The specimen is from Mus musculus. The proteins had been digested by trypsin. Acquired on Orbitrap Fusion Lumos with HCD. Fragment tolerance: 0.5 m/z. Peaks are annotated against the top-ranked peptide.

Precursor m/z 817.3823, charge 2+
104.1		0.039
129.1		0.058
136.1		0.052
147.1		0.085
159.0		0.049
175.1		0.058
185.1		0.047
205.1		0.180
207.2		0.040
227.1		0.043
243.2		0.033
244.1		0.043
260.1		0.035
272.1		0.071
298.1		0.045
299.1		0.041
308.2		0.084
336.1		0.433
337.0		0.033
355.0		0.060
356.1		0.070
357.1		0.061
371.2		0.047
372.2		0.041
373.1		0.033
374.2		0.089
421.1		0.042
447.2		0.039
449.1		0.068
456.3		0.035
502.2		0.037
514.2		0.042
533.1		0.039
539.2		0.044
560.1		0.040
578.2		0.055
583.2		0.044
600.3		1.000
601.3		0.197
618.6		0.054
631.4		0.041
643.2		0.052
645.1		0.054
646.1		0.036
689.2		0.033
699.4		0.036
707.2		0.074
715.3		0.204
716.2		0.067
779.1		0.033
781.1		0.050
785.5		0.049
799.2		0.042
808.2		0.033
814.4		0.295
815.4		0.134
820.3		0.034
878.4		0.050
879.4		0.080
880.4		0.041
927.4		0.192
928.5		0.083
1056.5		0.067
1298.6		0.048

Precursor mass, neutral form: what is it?
It comes to 1632.750 Da, via (m/z − 1.00728) × 2.

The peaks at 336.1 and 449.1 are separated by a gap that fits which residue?
Gap: 113.0 | Match: leucine or isoleucine (L/I) | Residue mass: 113.1

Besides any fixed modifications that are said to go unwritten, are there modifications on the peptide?
Yes, it is modified: oxidation on M1.

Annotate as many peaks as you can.
y1 175.1, y3 374.2, y5 600.3, y6 715.3, y7 814.4, y8 927.4, y9 1056.5, y11 1298.6, b2 205.1, b3 336.1, b4 449.1, b5 578.2, b6 707.2, b7 820.3, y3-H2O 356.1, y5-NH3 583.2, b5-H2O 560.1, b6-H2O 689.2, a3 308.2, a4 421.1, immonium M 104.1, y5 iso1 601.3, y6 iso1 716.2, y7 iso1 815.4, y8 iso1 928.5

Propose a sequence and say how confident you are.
{"M(+15.99)GMLEEIVDPEAQR": 0.95}

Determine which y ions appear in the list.
y1, y3, y5, y6, y7, y8, y9 and y11.

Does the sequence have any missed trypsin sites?
No.

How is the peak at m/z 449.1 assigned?
The ion b4 accounts for m/z 449.1: the first 4 residues (MGML), charge 1+.